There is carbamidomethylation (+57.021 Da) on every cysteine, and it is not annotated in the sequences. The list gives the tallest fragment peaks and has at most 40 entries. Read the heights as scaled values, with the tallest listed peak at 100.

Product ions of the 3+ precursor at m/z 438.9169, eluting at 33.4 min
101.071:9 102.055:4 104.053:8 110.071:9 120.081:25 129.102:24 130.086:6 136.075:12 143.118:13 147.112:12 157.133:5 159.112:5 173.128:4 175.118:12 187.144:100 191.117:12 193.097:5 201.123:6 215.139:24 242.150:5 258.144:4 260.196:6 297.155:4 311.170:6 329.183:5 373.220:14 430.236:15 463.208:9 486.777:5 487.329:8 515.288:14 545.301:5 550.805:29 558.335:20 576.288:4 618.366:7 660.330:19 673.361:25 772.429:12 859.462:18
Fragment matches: 175.118 y1; 373.220 y3; 558.335 y5; 673.361 y6; 772.429 y7; 859.462 y8; 430.236 y8^2+; 486.777 y9^2+; 515.288 y10^2+; 550.805 y11^2+; 215.139 b2; 187.144 a2; 173.128 internal LS-CO; 201.123 internal LS; 242.150 internal LAG; 258.144 internal GLS; 329.183 internal AGLS
Proposed sequence: TLAGLSVDGKPTR
Match probability: 99%
Alternative assignments: none in contention
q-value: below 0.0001
Measured neutral mass: 1313.729 Da

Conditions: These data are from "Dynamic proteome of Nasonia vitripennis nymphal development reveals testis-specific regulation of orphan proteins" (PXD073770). Derived from Nasonia vitripennis. The proteins underwent trypsin digestion. Analysis was carried out on Q Exactive HF.